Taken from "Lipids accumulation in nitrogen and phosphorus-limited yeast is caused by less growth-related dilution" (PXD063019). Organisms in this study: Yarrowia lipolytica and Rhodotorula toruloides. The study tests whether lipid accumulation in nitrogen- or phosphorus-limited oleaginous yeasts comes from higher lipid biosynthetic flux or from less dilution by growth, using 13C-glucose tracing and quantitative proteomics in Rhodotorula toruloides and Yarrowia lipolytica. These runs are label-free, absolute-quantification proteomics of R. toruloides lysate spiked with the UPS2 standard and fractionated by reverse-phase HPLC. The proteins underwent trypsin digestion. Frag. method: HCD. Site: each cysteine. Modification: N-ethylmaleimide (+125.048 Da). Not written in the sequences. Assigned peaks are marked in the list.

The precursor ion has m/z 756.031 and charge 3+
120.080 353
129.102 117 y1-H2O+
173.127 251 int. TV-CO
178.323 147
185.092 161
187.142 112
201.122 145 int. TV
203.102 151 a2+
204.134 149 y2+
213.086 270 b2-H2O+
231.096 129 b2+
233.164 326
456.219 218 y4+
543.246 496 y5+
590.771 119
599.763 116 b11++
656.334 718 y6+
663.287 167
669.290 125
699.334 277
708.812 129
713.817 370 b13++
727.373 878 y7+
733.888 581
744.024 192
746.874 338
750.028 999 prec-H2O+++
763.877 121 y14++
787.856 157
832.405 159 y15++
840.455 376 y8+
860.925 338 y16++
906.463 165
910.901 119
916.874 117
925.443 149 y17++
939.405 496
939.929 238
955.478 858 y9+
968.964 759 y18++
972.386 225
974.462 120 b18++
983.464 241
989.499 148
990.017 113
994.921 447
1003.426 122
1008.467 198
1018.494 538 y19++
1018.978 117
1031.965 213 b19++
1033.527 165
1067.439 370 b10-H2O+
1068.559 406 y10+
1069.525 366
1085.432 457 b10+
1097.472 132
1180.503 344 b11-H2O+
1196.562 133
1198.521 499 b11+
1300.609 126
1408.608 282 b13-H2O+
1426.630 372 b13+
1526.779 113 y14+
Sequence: ETVSEGHTDEILDLAISHDGK - 99%
Mods: none
Matched intensity: 63%
Bonds covered: 16 of 20
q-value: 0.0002
Source protein: BY PROTMAP: gi|814543081|emb|CEQ39458.1| SPOSA6832_00967 [Sporidiobolus salmonicolor] (FGENESH: predicted gene_6.392, A0A0K3CCY6)
Species: Rhodotorula toruloides